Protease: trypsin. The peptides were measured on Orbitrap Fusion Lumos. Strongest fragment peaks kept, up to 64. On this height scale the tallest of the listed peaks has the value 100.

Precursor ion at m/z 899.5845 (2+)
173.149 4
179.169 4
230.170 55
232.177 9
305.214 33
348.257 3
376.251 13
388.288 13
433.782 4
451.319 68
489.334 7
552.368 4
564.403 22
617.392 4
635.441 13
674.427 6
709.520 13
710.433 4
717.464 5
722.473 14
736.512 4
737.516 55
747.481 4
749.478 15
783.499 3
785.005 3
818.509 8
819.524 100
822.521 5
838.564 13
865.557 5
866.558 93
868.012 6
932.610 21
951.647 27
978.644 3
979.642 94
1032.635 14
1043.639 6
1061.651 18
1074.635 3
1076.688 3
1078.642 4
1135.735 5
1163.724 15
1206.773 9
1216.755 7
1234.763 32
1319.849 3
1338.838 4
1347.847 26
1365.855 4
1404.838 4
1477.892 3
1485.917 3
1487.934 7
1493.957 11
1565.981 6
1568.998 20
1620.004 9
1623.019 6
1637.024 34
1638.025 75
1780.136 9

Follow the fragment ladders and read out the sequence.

For precursor m/z 899.5845 and charge 2+: neutral mass 1797.154 Da.

Stepping through the y ions from the C-terminus, beginning from water plus a proton (19.018):
y1 451.319: +432.301 = K(+304.21)
y2 564.403: +113.084 = L/I
y3 635.441: +71.038 = A
y4 722.473: +87.032 = S
y5 819.524: +97.051 = P
y6 932.610: +113.086 = L/I
y7 1061.651: +129.041 = E
What is left from the last y ion to MH+: 736.51 = K(+304.21) with the terminal +304.21

b series, N-terminal end first, starting from the mass of a proton (1.007):
b1 737.516: +736.509 = K(+304.21) with the terminal +304.21
b2 866.558: +129.042 = E
b3 979.642: +113.084 = L/I
b4 1076.688: +97.046 = P
b5 1163.724: +87.036 = S
b6 1234.763: +71.039 = A
b7 1347.847: +113.084 = L/I
Last b ion to MH+ minus water: 432.30 = K(+304.21)

It matches (tmtpro)-K(tmtpro)ELPSALK(tmtpro), which is 1797.155 Da by calculation. Caveat: nothing in these steps tells L from I.

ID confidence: 99%
Interpreted peaks: 305.214 (cleaved tag), 451.319 (y1), 564.403 (y2), 635.441 (y3), 674.427 (b7²⁺), 709.520 (a1), 722.473 (y4), 737.516 (b1), 819.524 (y5), 838.564 (a2), 866.558 (b2), 932.610 (y6), 951.647 (a3), 979.642 (b3), 1043.639 (y7-H2O), 1061.651 (y7), 1076.688 (b4), 1135.735 (a5), 1163.724 (b5), 1206.773 (a6), 1216.755 (b6-H2O), 1234.763 (b6), 1319.849 (a7), 1347.847 (b7)